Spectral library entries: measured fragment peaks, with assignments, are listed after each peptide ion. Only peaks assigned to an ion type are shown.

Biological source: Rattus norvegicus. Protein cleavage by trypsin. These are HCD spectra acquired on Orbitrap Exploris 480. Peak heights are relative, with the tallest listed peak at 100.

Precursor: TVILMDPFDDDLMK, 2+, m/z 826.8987
120.081: 5 [imm. F]
129.102: 8 [y1-H2O]
130.086: 2 [y1-NH3]
147.113: 7 [y1]
173.128: 35 [a2]
183.113: 2 [b2-H2O]
199.180: 12 [int. IL-CO]
201.123: 100 [b2]
227.175: 13 [int. IL]
229.118: 8 [int. DL]
278.153: 2 [y2]
296.197: 2 [b3-H2O]
314.207: 37 [b3]
360.157: 5 [int. LMD]
391.238: 3 [y3]
399.297: 3 [a4]
427.294: 8 [b4]
473.245: 4 [int. ILMD]
475.183: 3 [int. DPFD]
490.724: 6 [y8++]
493.154: 2 [int. FDDD]
506.266: 4 [y4]
621.292: 6 [y5]
703.296: 3 [int. PFDDDL]
736.314: 4 [y6]
883.381: 3 [y7]
980.439: 62 [y8]
1095.468: 28 [y9]
1226.508: 32 [y10]
1339.591: 22 [y11]
1452.683: 9 [y12]
Confidence in the match: 99%

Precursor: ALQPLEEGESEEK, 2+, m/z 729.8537
129.102: 2 [y1-H2O]
130.086: 1 [y1-NH3]
147.113: 3 [y1]
157.133: 26 [a2]
183.149: 3 [int. PL-CO]
185.128: 22 [b2]
211.144: 3 [int. PL]
242.150: 3 [int. LQ]
243.133: 3 [int. LE]
258.144: 1 [y2-H2O]
276.155: 3 [y2]
285.193: 2 [a3]
313.187: 14 [b3]
340.187: 2 [int. PLE]
469.230: 1 [int. PLEE]
492.230: 5 [y4]
573.762: 18 [y10++]
621.271: 2 [y5]
628.786: 21 [y11-H2O++]
637.791: 1 [y11++]
655.294: 3 [int. PLEEGE]
678.293: 12 [y6]
807.336: 11 [y7]
918.367: 2 [y8-H2O]
936.378: 13 [y8]
1049.464: 7 [y9]
1128.502: 4 [y10-H2O]
1146.516: 100 [y10]
1257.553: 6 [y11-NH3]
1274.572: 2 [y11]
Confidence in the match: 99%

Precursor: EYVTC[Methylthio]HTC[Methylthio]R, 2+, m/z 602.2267
110.071: 12 [imm. H]
136.076: 19 [imm. Y]
173.128: 11 [int. VT-CO]
175.119: 12 [y1]
183.114: 4 [int. VT-H2O]
201.124: 12 [int. VT]
235.145: 5 [int. YV-CO]
263.141: 3 [int. YV]
265.118: 75 [a2]
275.102: 11 [b2-H2O]
281.615: 9 [y4++]
287.063: 2 [int. C[Methylthio]H]
293.113: 44 [b2]
324.114: 6 [y2]
347.109: 2 [y5-H2O++]
356.112: 11 [y5++]
364.185: 2 [a3]
374.169: 6 [b3-H2O]
388.113: 3 [int. TC[Methylthio]H]
392.184: 4 [b3]
397.633: 2 [y6-H2O++]
406.638: 22 [y6++]
425.164: 16 [y3]
447.168: 3 [y7-H2O++]
456.172: 19 [y7++]
475.219: 6 [b4-H2O]
537.701: 7 [y8++]
562.222: 28 [y4]
593.216: 29 [p-H2O++]
711.218: 42 [y5]
795.237: 5 [y6-NH3]
812.267: 100 [y6]
911.335: 55 [y7]
Confidence in the match: 99%

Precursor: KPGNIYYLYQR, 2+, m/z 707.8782
136.076: 9 [imm. Y]
155.082: 6 [int. PG]
175.119: 27 [y1]
209.129: 6 [b2-NH3]
226.155: 24 [b2]
228.135: 6 [int. NI]
265.166: 8 [b3-H2O]
269.124: 20 [int. PGN]
286.149: 3 [y2-NH3]
303.177: 7 [y2]
380.194: 11 [b4-NH3]
382.209: 11 [int. PGNI]
449.214: 4 [y3-NH3]
466.239: 12 [y3]
545.270: 5 [int. PGNIY]
579.326: 12 [y4]
635.320: 8 [y10-NH3++]
643.830: 42 [y10++]
673.366: 6 [b6]
698.872: 58 [p-H2O++]
699.367: 80 [p-NH3++]
742.388: 25 [y5]
836.431: 5 [b7]
905.451: 64 [y6]
949.509: 7 [b8]
1018.544: 27 [y7]
1112.576: 5 [b9]
1115.542: 7 [y8-NH3]
1132.577: 20 [y8]
1189.601: 57 [y9]
1240.643: 4 [b10]
1269.634: 6 [y10-NH3]
1286.654: 100 [y10]
Confidence in the match: 99%